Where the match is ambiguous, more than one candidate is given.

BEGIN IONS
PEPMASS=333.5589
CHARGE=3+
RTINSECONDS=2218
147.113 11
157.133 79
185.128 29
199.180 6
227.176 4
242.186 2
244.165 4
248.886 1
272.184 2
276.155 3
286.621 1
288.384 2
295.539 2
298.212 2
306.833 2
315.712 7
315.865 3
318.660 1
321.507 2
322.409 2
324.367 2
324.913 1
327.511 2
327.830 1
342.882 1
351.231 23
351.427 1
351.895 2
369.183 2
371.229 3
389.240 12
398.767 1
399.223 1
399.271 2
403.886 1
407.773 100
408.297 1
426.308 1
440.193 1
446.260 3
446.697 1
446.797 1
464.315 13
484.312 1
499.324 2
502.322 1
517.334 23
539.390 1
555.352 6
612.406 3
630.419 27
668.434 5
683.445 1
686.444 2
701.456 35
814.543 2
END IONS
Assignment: AILAIKLEK
Match confidence: 0.99
PTMs: none
Matched intensity: 87%
Backbone bonds with an ion: 8 of 8
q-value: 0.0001
Protein match: lipoate--protein ligase (TGME49_271820, S8EYM8)
Residues whose order the peaks leave open: none
Peaks accounted for: [(147.113, "y1"), (157.133, "a2"), (185.128, "b2"), (199.180, "int IL-CO"), (227.176, "int IL"), (242.186, "int IK"), (272.184, "y7^3"), (276.155, "y2"), (298.212, "b3"), (315.712, "y5^2"), (351.231, "y6^2"), (371.229, "y3-H2O"), (389.240, "y3"), (398.767, "y7-H2O^2"), (407.773, "y7^2"), (426.308, "int LAIK"), (464.315, "y8^2"), (484.312, "int IKLE"), (499.324, "y4-H2O"), (517.334, "y4"), (612.406, "y5-H2O"), (630.419, "y5"), (683.445, "y6-H2O"), (701.456, "y6"), (814.543, "y7")]

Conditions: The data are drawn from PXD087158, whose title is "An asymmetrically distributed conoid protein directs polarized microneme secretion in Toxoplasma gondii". The biological material was derived from Toxoplasma gondii ME49. Biotinylated proteins enriched on streptavidin magnetic beads, separated by SDS-PAGE, in-gel reduced, alkylated and trypsin-digested; peptides analysed by LC-MS/MS on Orbitrap Astral and Orbitrap Eclipse. Recorded for this sample: extract: streptavidin enrichment of biotinylated proteins, in-gel tryptic digest. Proteolysis was carried out with trypsin.